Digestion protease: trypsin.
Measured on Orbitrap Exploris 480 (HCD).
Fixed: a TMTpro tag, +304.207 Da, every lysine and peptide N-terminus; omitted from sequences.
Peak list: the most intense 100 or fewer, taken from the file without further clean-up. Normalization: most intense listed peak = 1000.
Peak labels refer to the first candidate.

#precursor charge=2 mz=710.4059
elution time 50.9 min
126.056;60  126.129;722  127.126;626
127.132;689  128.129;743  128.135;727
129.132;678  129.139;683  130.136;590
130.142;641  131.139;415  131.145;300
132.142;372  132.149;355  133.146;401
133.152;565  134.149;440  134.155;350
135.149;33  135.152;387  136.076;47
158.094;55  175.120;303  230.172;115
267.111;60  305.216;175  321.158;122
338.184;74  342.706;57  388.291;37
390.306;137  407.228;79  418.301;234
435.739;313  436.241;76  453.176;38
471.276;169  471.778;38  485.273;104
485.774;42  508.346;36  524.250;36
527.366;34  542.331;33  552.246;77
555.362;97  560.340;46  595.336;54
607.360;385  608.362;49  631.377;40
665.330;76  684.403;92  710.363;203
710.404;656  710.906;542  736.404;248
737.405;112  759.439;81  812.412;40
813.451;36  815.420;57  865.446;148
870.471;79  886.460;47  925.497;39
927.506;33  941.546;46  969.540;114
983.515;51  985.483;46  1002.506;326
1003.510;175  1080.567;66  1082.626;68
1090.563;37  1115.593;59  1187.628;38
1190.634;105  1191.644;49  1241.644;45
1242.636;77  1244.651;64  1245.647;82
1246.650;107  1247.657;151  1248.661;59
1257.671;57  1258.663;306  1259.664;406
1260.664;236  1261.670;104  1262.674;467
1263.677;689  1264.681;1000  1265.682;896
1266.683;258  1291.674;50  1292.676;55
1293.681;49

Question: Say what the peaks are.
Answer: 175.120 y1, 338.184 y2, 607.360 y5, 736.404 y6, 865.446 y7, 1002.506 y8, 418.301 b1, 555.362 b2, 684.403 b3, 813.451 b4, 407.228 b4++, 870.471 b5, 435.739 b5++, 969.540 b6, 485.273 b6++, 1082.626 b7, 158.094 y1-NH3, 321.158 y2-NH3, 985.483 y8-NH3, 390.306 a1, 527.366 a2, 941.546 a6, 710.404 precursor++, 453.176 int HEEG, 136.076 immonium Y, 305.216 tag ion, 126.129 reporter ion, 127.126 reporter ion, 127.132 reporter ion, 128.129 reporter ion, 128.135 reporter ion, 129.132 reporter ion, 129.139 reporter ion, 130.136 reporter ion, 130.142 reporter ion, 131.139 reporter ion, 131.145 reporter ion, 132.142 reporter ion, 132.149 reporter ion, 133.146 reporter ion, 133.152 reporter ion, 134.149 reporter ion, 134.155 reporter ion, 135.149 reporter ion, 135.152 reporter ion, 436.241 b5++ isotope, 485.774 b6++ isotope, 608.362 y5 isotope, 710.906 precursor++ isotope, 737.405 y6 isotope, 1003.510 y8 isotope

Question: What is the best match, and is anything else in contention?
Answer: LHEEGVIYR
Match probability: 99%

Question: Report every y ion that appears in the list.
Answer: y1, y2, y5, y6, y7 and y8.

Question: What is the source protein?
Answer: Valine--tRNA ligase (Vars1, Q9Z1Q9), residues 461 to 469.